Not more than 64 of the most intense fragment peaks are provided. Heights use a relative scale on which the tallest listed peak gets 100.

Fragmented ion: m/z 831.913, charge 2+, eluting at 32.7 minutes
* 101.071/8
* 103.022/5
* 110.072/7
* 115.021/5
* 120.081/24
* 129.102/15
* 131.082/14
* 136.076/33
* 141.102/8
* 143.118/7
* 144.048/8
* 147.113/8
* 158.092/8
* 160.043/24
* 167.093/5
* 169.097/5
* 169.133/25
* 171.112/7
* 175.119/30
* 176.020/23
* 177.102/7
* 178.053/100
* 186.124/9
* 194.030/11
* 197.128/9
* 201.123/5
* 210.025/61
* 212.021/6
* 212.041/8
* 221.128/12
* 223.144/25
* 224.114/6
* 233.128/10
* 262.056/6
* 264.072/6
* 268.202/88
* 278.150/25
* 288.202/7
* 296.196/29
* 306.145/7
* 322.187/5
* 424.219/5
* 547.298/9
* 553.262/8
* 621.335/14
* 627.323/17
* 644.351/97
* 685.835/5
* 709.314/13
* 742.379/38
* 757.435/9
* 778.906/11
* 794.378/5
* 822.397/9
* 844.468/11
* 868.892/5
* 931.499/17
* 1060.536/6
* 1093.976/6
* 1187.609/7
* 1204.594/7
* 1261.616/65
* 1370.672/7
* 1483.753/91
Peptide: (ac)-M(ox)IVGGSESSLPPQFR
Confidence in the match: 99%
Calculated monoisotopic mass: 1661.8083 Da | Share of listed intensity explained: 27% | Bonds covered: 10 of 14 | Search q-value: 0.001 | Observed mass: 1661.811 Da | Stretches of unproven order: M1-V3, G5-S6, P12-Q13
What each peak is: y5 (644.35); y12 (1261.62); y1 (175.12); immonium F (120.08); y8 (931.50); y5-NH3 (627.32); y7 (844.47); y4 (547.30); y6 (757.44); immonium Q (101.07); y1-NH3 (158.09); y11 (1204.59); y9 (1060.54); y2 (322.19)

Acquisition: The sample was taken from Macrostomum lignano. Experimental condition: strain: DV1; material: adhesive footprints. The protease used was trypsin. Which instrument and fragmentation? Q Exactive and HCD.